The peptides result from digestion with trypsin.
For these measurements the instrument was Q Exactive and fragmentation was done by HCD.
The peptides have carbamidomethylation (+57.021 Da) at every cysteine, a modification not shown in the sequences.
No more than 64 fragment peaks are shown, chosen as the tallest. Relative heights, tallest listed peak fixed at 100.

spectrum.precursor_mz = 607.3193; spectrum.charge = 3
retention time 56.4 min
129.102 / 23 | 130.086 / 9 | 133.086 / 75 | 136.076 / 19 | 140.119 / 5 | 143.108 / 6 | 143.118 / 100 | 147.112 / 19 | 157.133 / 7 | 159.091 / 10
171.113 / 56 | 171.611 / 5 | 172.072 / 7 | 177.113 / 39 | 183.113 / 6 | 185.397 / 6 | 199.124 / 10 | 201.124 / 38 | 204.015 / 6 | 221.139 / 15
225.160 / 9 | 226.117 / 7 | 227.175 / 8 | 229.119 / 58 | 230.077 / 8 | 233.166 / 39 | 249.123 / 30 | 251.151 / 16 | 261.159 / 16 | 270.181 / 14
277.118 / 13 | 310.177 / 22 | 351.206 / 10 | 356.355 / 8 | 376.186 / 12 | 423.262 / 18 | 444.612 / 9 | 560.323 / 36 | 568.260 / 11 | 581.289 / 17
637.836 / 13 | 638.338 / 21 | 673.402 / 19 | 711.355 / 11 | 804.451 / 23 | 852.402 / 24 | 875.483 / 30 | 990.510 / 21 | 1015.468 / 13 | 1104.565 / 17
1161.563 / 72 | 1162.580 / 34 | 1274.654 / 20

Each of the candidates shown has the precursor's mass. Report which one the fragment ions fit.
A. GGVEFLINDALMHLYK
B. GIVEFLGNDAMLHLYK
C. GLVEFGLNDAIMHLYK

B

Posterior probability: 0.99
Fragment annotation:
- y1, 147.112
- y2, 310.177
- y3, 423.262
- y4, 560.323
- y5, 673.402
- y6, 804.451
- y7, 875.483
- y8, 990.510
- y9, 1104.565
- y10, 1161.563
- y10(2+), 581.289
- y11, 1274.654
- y11(2+), 637.836
- y12(2+), 711.355
- b2, 171.113
- b3, 270.181
- y1-H2O, 129.102
- y1-NH3, 130.086
- a2, 143.118
- int GN, 172.072
- int VE-CO, 201.124
- int VE, 229.119
- int ND, 230.077
- int FL-CO, 233.166
- int EF-CO, 249.123
- int LH, 251.151
- int FL, 261.159
- int EF, 277.118
- int VEF, 376.186
- imm. Y, 136.076
- y11(2+) isotope, 638.338